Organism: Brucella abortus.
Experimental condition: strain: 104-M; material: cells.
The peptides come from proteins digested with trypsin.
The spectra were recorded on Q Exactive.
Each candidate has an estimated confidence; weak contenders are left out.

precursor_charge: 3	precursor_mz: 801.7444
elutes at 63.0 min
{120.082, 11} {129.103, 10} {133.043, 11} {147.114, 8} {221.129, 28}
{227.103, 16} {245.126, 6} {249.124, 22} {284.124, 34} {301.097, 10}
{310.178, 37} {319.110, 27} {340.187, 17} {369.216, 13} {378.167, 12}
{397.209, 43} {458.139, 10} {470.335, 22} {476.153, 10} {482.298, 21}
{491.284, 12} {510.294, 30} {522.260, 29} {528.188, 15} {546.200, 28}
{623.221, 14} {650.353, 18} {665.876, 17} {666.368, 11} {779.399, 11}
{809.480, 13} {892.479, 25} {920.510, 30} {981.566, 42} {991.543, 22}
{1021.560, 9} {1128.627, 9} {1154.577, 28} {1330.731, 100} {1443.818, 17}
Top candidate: SGTC[Carbamidomethyl]GTPGEILPELVLEKPDYK
Conf.: high, 90%
Modifications: carbamidomethylation on C4
Backbone bonds with an ion: 10 of 21
Precursor neutral mass: 2402.211 Da
Stretches of unproven order: S1-T6, P7-I10, P12-L14, P19-D20
Assignments: 129.103 [y1-H2O]; 133.043 [imm C(cam)]; 147.114 [y1]; 227.103 [int(PE)]; 284.124 [int(PGE)]; 301.097 [int(GTC[Carbamidomethyl]-H2O)]; 310.178 [y2]; 319.110 [int(GTC[Carbamidomethyl])]; 340.187 [int(LPE)]; 397.209 [int(PGEI)]; 510.294 [int(PGEIL)]; 522.260 [y4]; 546.200 [b6-H2O]; 650.353 [y5]; 665.876 [y11(2+)]; 779.399 [y6]; 892.479 [y7]; 920.510 [y16(2+)]; 991.543 [y8]; 1330.731 [y11]; 1443.818 [y12]